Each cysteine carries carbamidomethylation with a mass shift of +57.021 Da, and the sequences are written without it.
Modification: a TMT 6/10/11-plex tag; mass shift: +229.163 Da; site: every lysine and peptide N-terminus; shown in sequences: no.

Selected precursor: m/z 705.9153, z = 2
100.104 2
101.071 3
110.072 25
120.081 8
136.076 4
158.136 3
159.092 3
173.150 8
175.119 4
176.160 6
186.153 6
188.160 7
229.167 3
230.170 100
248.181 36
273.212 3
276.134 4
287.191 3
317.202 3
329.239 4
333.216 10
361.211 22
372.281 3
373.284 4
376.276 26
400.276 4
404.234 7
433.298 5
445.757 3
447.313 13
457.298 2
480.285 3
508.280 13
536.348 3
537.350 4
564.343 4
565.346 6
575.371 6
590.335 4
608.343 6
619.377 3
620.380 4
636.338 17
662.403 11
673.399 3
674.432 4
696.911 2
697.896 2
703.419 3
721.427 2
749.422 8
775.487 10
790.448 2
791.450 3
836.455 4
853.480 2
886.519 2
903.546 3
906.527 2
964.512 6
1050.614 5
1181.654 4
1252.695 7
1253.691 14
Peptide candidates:
- MFQLSQAK, 0.99
Modified residues: only the fixed ones | Molecular formula: C58[13C]8H109N13[15N]2O16S | Precursor mass error: +3.8 ppm | Bond coverage: 7 of 7 | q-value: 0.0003 | Protein's organism: Mus musculus | Precursor neutral mass: 1409.816 Da | Stretches of unproven order: none
Fragment ions: 101.071 is Imm-Q, 120.081 is Imm-F, 230.170 is intact tag, 333.216 is a1, 361.211 is b1, 376.276 is y1, 447.313 is y2, 480.285 is a2, 508.280 is b2, 575.371 is y3, 608.343 is a3, 636.338 is b3, 662.403 is y4, 696.911 is p-H2O 2+, 721.427 is a4, 749.422 is b4, 775.487 is y5, 836.455 is b5, 886.519 is y6-NH3, 903.546 is y6, 964.512 is b6, 1050.614 is y7

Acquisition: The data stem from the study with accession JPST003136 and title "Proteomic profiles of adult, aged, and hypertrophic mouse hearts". This one is from Mus musculus. Enzymatic digestion was performed using trypsin. Spectra were recorded on Q Exactive using HCD fragmentation.